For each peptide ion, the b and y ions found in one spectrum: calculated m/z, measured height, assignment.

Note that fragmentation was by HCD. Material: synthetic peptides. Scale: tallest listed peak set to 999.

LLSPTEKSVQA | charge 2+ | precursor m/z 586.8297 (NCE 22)
- [218.1135,183] = y2
- [227.1754,572] = b2
- [314.2074,432] = b3
- [317.1819,11] = y3
- [381.7032,10] = y7²⁺
- [404.2140,6] = y4
- [411.2602,4] = b4
- [430.2296,389] = y8²⁺
- [473.7456,999] = y9²⁺
- [478.2766,10] = b9²⁺
- [512.3079,4] = b5
- [530.2877,51] = y10²⁺
- [532.3090,23] = y5
- [542.3058,414] = b10²⁺
- [641.3505,26] = b6
- [661.3515,20] = y6
- [762.3992,35] = y7
- [769.4454,6] = b7
- [856.4775,14] = b8
- [859.4520,534] = y8
- [946.4840,699] = y9
- [955.5459,200] = b9
- [1059.5681,19] = y10
- [1083.6045,7] = b10

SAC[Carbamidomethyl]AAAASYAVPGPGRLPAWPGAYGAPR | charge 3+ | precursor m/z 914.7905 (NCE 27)
- [159.0764,46] = b2
- [175.1190,16] = y1
- [272.1717,21] = y2
- [319.1071,124] = b3
- [390.1442,83] = b4
- [394.7061,17] = y8²⁺
- [461.1813,84] = b5
- [487.7458,17] = y9²⁺
- [532.2184,62] = b6
- [603.2555,50] = b7
- [783.4204,30] = y15²⁺
- [788.4050,62] = y8
- [811.9312,34] = y16²⁺
- [853.3509,26] = b9
- [860.4575,999] = y17²⁺
- [909.9918,152] = y18²⁺
- [924.3880,52] = b10
- [945.5103,242] = y19²⁺
- [1027.0420,212] = y20²⁺
- [1070.5580,454] = y21²⁺
- [1106.0765,401] = y22²⁺
- [1141.5951,414] = y23²⁺
- [1142.5741,308] = y11
- [1177.1136,415] = y24²⁺
- [1212.6322,129] = y25²⁺
- [1292.6476,34] = y26²⁺

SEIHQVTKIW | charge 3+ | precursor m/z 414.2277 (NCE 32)
- [205.0972,999] = y1
- [217.0819,480] = b2
- [318.1812,358] = y2
- [446.2762,206] = y3
- [456.2585,764] = y7²⁺
- [547.3239,215] = y4
- [646.3923,175] = y5
- [774.4509,141] = y6

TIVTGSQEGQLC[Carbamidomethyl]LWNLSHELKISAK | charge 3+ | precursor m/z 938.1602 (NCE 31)
- [147.1128,63] = y1
- [215.1390,999] = b2
- [305.1819,187] = y3
- [314.2074,193] = b3
- [415.2551,70] = b4
- [418.2660,169] = y4
- [506.7929,34] = y9²⁺
- [546.3610,98] = y5
- [659.4450,74] = y6
- [713.3961,32] = y12²⁺
- [769.9381,36] = y13²⁺
- [816.4098,60] = b8
- [849.9534,96] = y14²⁺
- [906.4955,186] = y15²⁺
- [925.5466,91] = y8
- [999.0355,297] = y17²⁺
- [1012.5786,119] = y9
- [1063.5568,239] = y18²⁺
- [1125.6626,53] = y10
- [1127.5861,142] = y19²⁺
- [1171.1021,103] = y20²⁺
- [1199.6128,370] = y21²⁺
- [1239.7056,144] = y11
- [1250.1366,361] = y22²⁺
- [1299.6709,250] = y23²⁺
- [1425.7849,94] = y12
- [1698.8995,79] = y14

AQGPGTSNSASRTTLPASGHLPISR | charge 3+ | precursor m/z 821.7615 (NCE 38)
- [175.1190,574] = y1
- [200.1030,245] = b2
- [257.1244,100] = b3
- [262.1510,115] = y2
- [472.2878,831] = y4
- [517.7907,194] = y10²⁺
- [585.3719,266] = y5
- [722.4308,164] = y6
- [779.4523,143] = y7
- [866.4843,155] = y8
- [933.0031,175] = y18²⁺
- [937.5214,178] = y9
- [976.5190,437] = y19²⁺
- [1027.0428,106] = y20²⁺
- [1034.5741,999] = y10
- [1055.5536,420] = y21²⁺
- [1104.0800,304] = y22²⁺
- [1132.5907,580] = y23²⁺
- [1147.6582,101] = y11

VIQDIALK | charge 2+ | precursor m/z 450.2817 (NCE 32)
- [147.1128,373] = y1
- [213.1598,290] = b2
- [260.1969,222] = y2
- [331.2340,145] = y3
- [341.2183,53] = b3
- [400.7475,72] = y7²⁺
- [444.3181,137] = y4
- [559.3450,218] = y5
- [687.4036,999] = y6
- [800.4876,263] = y7

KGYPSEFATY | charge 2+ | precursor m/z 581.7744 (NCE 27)
- [182.0812,919] = y1
- [186.1237,16] = b2
- [283.1288,661] = y2
- [331.6609,10] = b6²⁺
- [349.1870,144] = b3
- [354.1660,25] = y3
- [405.1951,44] = b7²⁺
- [440.7136,59] = b8²⁺
- [446.2398,22] = b4
- [491.2375,139] = b9²⁺
- [533.2719,24] = b5
- [662.3144,278] = b6
- [809.3828,408] = b7
- [814.3618,49] = y7
- [880.4199,999] = b8
- [981.4677,730] = b9

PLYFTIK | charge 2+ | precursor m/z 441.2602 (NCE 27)
- [147.1128,243] = y1
- [211.1441,500] = b2
- [260.1969,70] = y2
- [361.2445,76] = y3
- [374.2074,75] = b3
- [508.3130,132] = y4
- [521.2758,80] = b4
- [671.3763,999] = y5
- [784.4603,610] = y6

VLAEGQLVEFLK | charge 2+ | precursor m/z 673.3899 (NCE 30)
- [147.1128,81] = y1
- [213.1598,629] = b2
- [260.1969,59] = y2
- [284.1969,183] = b3
- [407.2653,115] = y3
- [413.2395,50] = b4
- [531.7951,8] = y9²⁺
- [536.3079,182] = y4
- [567.3137,40] = y10²⁺
- [598.3195,41] = b6
- [623.8557,40] = y11²⁺
- [635.3763,154] = y5
- [711.4036,14] = b7
- [748.4603,164] = y6
- [876.5189,74] = y7
- [933.5404,525] = y8
- [1062.5830,368] = y9
- [1133.6201,999] = y10
- [1246.7042,60] = y11